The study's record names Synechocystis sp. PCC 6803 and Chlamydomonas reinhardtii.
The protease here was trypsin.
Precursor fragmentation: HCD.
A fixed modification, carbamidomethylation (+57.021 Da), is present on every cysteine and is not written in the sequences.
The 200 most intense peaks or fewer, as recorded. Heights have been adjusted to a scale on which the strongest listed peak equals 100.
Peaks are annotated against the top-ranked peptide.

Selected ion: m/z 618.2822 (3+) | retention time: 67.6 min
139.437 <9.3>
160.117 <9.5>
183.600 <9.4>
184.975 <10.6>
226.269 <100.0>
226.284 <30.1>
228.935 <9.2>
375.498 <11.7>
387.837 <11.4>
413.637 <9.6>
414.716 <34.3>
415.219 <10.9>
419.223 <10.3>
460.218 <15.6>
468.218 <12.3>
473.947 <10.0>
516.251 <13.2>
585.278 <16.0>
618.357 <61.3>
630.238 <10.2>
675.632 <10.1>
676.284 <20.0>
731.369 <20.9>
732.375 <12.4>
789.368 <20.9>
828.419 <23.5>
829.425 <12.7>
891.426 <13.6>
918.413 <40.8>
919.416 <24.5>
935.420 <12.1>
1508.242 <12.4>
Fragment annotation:
- y9, 935.420
- y9++, 468.218
- b8, 789.368
- b9, 918.413
- b10++, 516.251
- b9 13C, 919.416
Possible sequences:
#1 EAQKGTSSELAGM(+15.99)ADDAR [60%]